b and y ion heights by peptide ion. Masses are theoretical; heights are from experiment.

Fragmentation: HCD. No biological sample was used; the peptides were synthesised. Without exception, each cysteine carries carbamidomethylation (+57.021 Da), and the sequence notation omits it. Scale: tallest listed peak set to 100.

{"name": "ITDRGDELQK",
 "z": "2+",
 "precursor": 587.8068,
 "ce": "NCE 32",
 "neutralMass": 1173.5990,
 "mz": [147.113, 215.139, 275.171, 388.255, 394.183, 423.227, 450.725, 480.741, 486.267, 514.754, 517.298, 531.265, 543.289, 658.315, 689.346, 787.358, 845.448, 900.442, 960.474, 1028.501, 1061.522],
 "RelativeIntensity": [54, 6, 19, 14, 10, 17, 7, 3, 5, 5, 14, 12, 1, 42, 3, 100, 2, 90, 4, 59, 7],
 "annotation": ["y1", "b2", "y2", "y3", "b7++", "y7++", "b8++", "y8++", "b4", "b9++", "y4", "y9++", "b5", "b6", "y6", "b7", "y7", "b8", "y8", "b9", "y9"]}

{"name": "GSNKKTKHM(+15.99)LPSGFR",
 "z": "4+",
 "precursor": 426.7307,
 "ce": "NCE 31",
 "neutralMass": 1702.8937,
 "mz": [145.061, 175.119, 282.150, 322.187, 343.515, 372.722, 379.209, 381.210, 387.199, 413.561, 441.251, 466.241, 480.740, 514.769, 520.621, 544.787, 549.631, 563.294, 571.311, 616.341, 659.358, 676.378, 744.436],
 "RelativeIntensity": [4, 14, 38, 16, 7, 1, 35, 18, 2, 5, 11, 68, 3, 18, 2, 1, 1, 100, 16, 2, 1, 4, 1],
 "annotation": ["b2", "y1", "y5++", "y2", "b9+++", "b7++", "y3", "b10+++", "b4", "b11+++", "b8++", "y4", "y8++", "b9++", "y13+++", "y9++", "y14+++", "y5", "b10++", "b6", "y11++", "y6", "b7"]}

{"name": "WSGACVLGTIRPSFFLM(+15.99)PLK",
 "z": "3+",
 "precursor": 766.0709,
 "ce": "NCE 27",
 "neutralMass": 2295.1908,
 "mz": [147.113, 274.119, 331.140, 357.250, 402.177, 504.285, 562.208, 601.311, 626.350, 661.276, 682.892, 733.415, 761.926, 774.360, 818.468, 868.002, 948.018, 983.536, 1012.047, 1055.563, 1095.591],
 "RelativeIntensity": [12, 48, 12, 29, 18, 5, 4, 5, 9, 7, 4, 14, 96, 4, 88, 34, 57, 23, 100, 77, 12],
 "annotation": ["y1", "b2", "b3", "y3", "b4", "y4", "b5", "b11++", "y10++", "b6", "y11++", "y12++", "y13++", "b7", "y14++", "y15++", "y16++", "y17++", "y18++", "y19++", "y9"]}

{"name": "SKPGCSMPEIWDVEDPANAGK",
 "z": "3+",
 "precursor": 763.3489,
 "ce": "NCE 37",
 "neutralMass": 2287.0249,
 "mz": [147.113, 157.097, 195.111, 204.134, 216.134, 275.171, 279.156, 313.187, 389.214, 460.251, 530.239, 544.249, 557.304, 617.271, 672.331, 748.312, 801.374, 845.364, 900.442, 974.407, 1015.469, 1087.491, 1201.548, 1388.597],
 "RelativeIntensity": [9, 1, 1, 12, 14, 16, 3, 2, 18, 6, 4, 2, 100, 2, 19, 13, 20, 2, 11, 22, 14, 17, 5, 3],
 "annotation": ["y1", "b3++", "y4++", "y2", "b2", "y3", "y6++", "b3", "y4", "y5", "b5", "b10++", "y6", "b6", "y7", "b7", "y8", "b8", "y9", "b9", "y10", "b10", "y11", "b12"]}

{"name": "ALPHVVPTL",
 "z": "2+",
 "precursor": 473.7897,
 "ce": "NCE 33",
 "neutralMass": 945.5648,
 "mz": [132.102, 185.128, 233.150, 259.658, 282.181, 330.202, 357.719, 419.240, 429.271, 518.309, 617.377, 714.430, 762.451, 815.477],
 "RelativeIntensity": [63, 20, 27, 1, 3, 50, 6, 31, 5, 80, 100, 2, 8, 7],
 "annotation": ["y1", "b2", "y2", "b5++", "b3", "y3", "b7++", "b4", "y4", "b5", "b6", "b7", "y7", "b8"]}

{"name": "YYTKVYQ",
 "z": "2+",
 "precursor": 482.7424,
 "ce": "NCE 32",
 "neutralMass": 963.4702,
 "mz": [147.076, 310.140, 327.134, 409.208, 537.303, 638.351, 655.345, 801.414],
 "RelativeIntensity": [57, 41, 13, 10, 18, 100, 23, 39],
 "annotation": ["y1", "y2", "b2", "y3", "y4", "y5", "b5", "y6"]}

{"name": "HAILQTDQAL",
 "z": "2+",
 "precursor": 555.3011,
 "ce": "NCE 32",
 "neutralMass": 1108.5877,
 "mz": [132.102, 203.139, 209.103, 282.169, 322.187, 331.198, 332.692, 390.206, 435.271, 454.235, 489.754, 563.330, 664.378, 779.405, 907.463, 978.500],
 "RelativeIntensity": [54, 53, 48, 35, 59, 5, 15, 17, 83, 6, 28, 100, 37, 84, 61, 26],
 "annotation": ["y1", "y2", "b2", "b5++", "b3", "y3", "b6++", "b7++", "b4", "b8++", "b9++", "b5", "b6", "b7", "b8", "b9"]}

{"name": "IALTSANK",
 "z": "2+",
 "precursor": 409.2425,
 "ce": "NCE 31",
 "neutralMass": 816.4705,
 "mz": [147.113, 185.128, 261.156, 298.213, 332.193, 419.225, 520.273, 633.357, 704.394],
 "RelativeIntensity": [14, 94, 54, 3, 26, 61, 76, 100, 83],
 "annotation": ["y1", "b2", "y2", "b3", "y3", "y4", "y5", "y6", "y7"]}

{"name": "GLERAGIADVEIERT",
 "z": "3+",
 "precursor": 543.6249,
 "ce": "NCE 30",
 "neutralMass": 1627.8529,
 "mz": [120.066, 171.113, 259.650, 276.167, 292.661, 300.155, 324.172, 349.203, 373.706, 384.722, 405.209, 442.235, 456.257, 491.769, 518.293, 527.294, 556.291, 584.315, 647.336, 665.360, 697.399, 729.881, 746.404, 755.405, 768.436, 861.431, 883.463, 932.468, 982.532, 1111.574],
 "RelativeIntensity": [5, 7, 4, 15, 1, 2, 1, 3, 4, 3, 33, 12, 5, 3, 78, 5, 1, 19, 100, 2, 30, 13, 22, 3, 17, 21, 80, 7, 10, 8],
 "annotation": ["y1", "b2", "y4++", "y2", "b6++", "b3", "y5++", "b7++", "y6++", "b8++", "y3", "b9++", "b4", "b10++", "y4", "b5", "b11++", "b6", "y5", "y12++", "b7", "y13++", "y6", "b14++", "b8", "y7", "b9", "y8", "b10", "b11"]}

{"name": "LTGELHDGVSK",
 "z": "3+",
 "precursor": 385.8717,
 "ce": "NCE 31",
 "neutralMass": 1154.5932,
 "mz": [147.113, 215.139, 234.145, 321.664, 333.213, 378.206, 390.235, 442.727, 471.238, 505.262, 521.762, 642.321, 755.405, 884.447, 941.469],
 "RelativeIntensity": [45, 26, 69, 58, 2, 42, 57, 11, 82, 100, 58, 94, 31, 8, 9],
 "annotation": ["y1", "b2", "y2", "y6++", "y3", "y7++", "y4", "y8++", "y9++", "y5", "y10++", "y6", "y7", "y8", "y9"]}

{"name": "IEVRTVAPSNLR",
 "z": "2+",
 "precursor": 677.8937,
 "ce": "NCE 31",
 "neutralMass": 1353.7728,
 "mz": [175.119, 243.134, 288.203, 498.303, 507.296, 556.830, 586.331, 657.368, 698.420, 756.436, 769.457, 857.484, 953.541, 1067.584, 1180.668],
 "RelativeIntensity": [26, 9, 3, 6, 5, 100, 10, 11, 5, 6, 13, 16, 4, 8, 3],
 "annotation": ["y1", "b2", "y2", "b4", "y9++", "y10++", "y5", "y6", "b6", "y7", "b7", "y8", "b9", "b10", "b11"]}